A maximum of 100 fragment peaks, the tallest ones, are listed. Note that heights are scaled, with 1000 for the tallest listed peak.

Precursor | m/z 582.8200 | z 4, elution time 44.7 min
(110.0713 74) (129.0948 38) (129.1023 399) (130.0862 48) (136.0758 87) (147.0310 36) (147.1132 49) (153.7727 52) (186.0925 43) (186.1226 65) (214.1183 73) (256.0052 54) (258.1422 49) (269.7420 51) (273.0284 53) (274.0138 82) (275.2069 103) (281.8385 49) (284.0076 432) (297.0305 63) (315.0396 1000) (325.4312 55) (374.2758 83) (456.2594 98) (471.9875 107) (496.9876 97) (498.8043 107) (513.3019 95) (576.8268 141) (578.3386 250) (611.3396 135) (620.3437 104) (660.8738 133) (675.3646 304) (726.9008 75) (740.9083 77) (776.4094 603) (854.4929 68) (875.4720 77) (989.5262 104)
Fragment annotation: 147.1132 = y1 +K, 275.2069 = y2 +K, 374.2758 = y3 +V, 675.3646 = y6 +GDE, 776.4094 = y7 +T, 875.4720 = y8 +V, 989.5262 = y9 +N, 578.3386 = b6, 854.4929 = b8 +LY, 456.2594 = b9^2 +G, 576.8268 = b12^2 +IAG, 620.3437 = b13^2 +S, 726.9008 = b15^2 +VN, 129.1023 = y1-18, 130.0862 = y1-17, 611.3396 = b13-18^2, 660.8738 = b14-18^2, 186.1226 = internal VN-28, 214.1183 = internal VN, 258.1422 = internal VTG, 110.0713 = imm(H), 136.0758 = imm(Y)
Proposed peptides:
1. KAGLAHLYGIAGSVNVTGDEVKK isolated at M+1 (prob. 0.80)
2. KAGLAHLYGIAGSVN[Deamidated]VTGDEVKK (prob. 0.10)
The 1 Da shift has two readings: isotope or deamidation.
From protein: Fructose-1,6-bisphosphatase isozyme 2 (FBP2, O00757)
Residues: 51-73

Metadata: Organism(s): Homo sapiens. Proteins were subjected to digestion with trypsin. Tandem mass spectra were obtained by HCD.